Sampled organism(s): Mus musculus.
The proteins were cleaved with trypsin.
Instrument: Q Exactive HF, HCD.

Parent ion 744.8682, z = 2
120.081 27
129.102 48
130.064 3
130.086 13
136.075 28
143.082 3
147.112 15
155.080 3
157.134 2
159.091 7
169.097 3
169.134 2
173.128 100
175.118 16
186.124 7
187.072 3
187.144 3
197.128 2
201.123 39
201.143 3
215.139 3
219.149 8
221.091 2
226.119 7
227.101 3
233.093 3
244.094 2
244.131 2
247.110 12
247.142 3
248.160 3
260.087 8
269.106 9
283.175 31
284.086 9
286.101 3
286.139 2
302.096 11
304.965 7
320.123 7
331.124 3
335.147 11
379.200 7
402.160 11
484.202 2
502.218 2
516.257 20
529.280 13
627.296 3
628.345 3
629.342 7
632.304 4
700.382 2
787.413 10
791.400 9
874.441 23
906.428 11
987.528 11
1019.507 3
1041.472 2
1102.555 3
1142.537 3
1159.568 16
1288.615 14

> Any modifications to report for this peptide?
No, none.

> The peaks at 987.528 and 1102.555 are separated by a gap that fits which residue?
The gap amounts to 115.027; the matching residue is aspartate (D) at residue mass 115.027.

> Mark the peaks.
y1 +K 147.112
y2 +T 248.160
y3 +M 379.200
y4 +H 516.257
y5 +I 629.342
y6 +A 700.382
y7 +S 787.413
y8 +S 874.441
y9 +L 987.528
y10 +D 1102.555
y11 +G 1159.568
y12 +E 1288.615
b2 +SI 201.123
b5 +EGD 502.218
y1-18 129.102
y1-17 130.086
y11-17 1142.537
b5-18 484.202
a2 173.128
internal EG 187.072
internal MT 233.093
internal HM 269.106
internal EGD-18 284.086
internal GDL 286.139
internal EGD 302.096

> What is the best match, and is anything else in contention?
SIEGDLSSAIHMTK
Conf.: 99%